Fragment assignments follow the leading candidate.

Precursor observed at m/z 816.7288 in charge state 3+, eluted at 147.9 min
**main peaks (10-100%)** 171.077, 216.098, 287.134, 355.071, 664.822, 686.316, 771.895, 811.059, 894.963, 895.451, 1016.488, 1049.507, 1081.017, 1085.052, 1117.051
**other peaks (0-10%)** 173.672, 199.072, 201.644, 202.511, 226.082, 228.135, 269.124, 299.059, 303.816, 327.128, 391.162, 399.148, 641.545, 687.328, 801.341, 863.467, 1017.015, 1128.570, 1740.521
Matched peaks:
- y6, 686.316
- y7 +D, 801.341
- y15(2+), 895.451
- y17(2+) +NE, 1017.015
- y19(2+) +AE, 1117.051
- b2 +TN, 216.098
- b3 +A, 287.134
- b2-NH3, 199.072
- b3-H2O, 269.124
- b4-NH3, 399.148
- p-NH3(3+), 811.059
- int. NEF, 391.162
Ranking:
  TNAENEFVTIK[+58.0055]KDVDGAYM[+15.9949]TK (confidence 0.20)
  TNAENEFVTIKK[+58.0055]DVDGAYM[+15.9949]TK (confidence 0.20)
Too few site-determining ions to place the modification firmly.

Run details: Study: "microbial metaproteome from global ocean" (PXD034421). Source species: Escherichia coli. Recorded for this sample: material: seawater plankton. Proteolytic enzyme: trypsin. Spectra were acquired on Q Exactive.